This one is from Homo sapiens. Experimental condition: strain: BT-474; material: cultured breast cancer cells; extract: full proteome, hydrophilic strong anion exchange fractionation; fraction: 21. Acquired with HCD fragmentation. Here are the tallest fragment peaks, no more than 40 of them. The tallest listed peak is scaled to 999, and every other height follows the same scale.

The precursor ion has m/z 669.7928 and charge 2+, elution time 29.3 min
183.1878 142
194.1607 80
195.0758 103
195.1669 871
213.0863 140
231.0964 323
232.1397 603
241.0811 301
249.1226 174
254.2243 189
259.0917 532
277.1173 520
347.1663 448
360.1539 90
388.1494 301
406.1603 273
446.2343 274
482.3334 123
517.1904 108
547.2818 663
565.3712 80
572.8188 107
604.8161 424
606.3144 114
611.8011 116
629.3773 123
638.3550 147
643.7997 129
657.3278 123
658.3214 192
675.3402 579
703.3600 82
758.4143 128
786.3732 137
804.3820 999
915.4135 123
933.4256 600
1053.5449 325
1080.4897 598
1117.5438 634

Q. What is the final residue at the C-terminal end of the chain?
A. R, that is, arginine.

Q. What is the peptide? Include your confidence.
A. EEFEEQTVDGR (confidence 99%)

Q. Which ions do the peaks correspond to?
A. 231.0964 (a2), 232.1397 (y2), 241.0811 (b2-18), 249.1226 (int(EF-28)), 259.0917 (b2), 277.1173 (int(EF)), 347.1663 (y3), 388.1494 (b3-18), 406.1603 (b3), 446.2343 (y4), 517.1904 (b4-18), 547.2818 (y5), 657.3278 (y6-18), 675.3402 (y6), 786.3732 (y7-18), 804.3820 (y7), 915.4135 (y8-18), 933.4256 (y8), 1080.4897 (y9)

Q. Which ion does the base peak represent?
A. m/z 804.3820 represents y7, namely the last 7 residues (EQTVDGR), charge 1+.

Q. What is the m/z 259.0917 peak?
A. mz=259.0917; ion=b2; description=the first 2 residues (EE), charge 1+